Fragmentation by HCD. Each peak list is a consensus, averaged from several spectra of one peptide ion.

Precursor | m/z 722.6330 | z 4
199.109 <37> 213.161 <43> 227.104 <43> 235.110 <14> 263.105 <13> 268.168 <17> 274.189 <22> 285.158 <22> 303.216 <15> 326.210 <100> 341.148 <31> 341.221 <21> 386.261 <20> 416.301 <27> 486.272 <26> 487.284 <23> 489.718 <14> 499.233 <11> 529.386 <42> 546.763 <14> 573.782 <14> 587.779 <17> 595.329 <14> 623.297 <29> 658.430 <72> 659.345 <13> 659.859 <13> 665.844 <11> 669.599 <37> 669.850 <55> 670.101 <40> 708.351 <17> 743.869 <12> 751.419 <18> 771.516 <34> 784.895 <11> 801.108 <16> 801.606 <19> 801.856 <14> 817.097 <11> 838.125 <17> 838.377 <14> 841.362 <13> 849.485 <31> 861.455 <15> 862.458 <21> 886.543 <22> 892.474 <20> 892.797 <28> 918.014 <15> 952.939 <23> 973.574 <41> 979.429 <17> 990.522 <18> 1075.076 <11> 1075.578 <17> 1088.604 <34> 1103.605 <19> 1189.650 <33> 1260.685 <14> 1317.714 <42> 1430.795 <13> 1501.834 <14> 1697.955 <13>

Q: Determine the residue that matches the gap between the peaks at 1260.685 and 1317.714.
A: The spacing of 57.029 matches glycine (G), whose residue mass is 57.021.

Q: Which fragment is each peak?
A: PE-CO internal at 199.109, b2 at 213.161, PE internal at 227.104, PVA internal at 268.168, y2 at 303.216, PEN internal at 341.148, VALG internal at 341.221, y6²⁺ at 386.261, y3 at 416.301, y4 at 529.386, y10²⁺ at 595.329, y5 at 658.430, y23⁴⁺ at 669.599, y23⁴⁺+i at 669.850, y23⁴⁺+2i at 670.101, y14²⁺ at 751.419, y6 at 771.516, y21³⁺ at 817.097, PENWWQ internal at 841.362, y16²⁺ at 849.485, y7 at 886.543, y17²⁺ at 918.014, y8 at 973.574, y19²⁺ at 1075.076, y19²⁺+i at 1075.578, y9 at 1088.604, y10 at 1189.650, y11 at 1260.685, y12 at 1317.714, y13 at 1430.795, y14 at 1501.834, y16 at 1697.955

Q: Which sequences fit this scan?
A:
#1 VLPENWWQHPVALGATDSDIEIIKR [99%]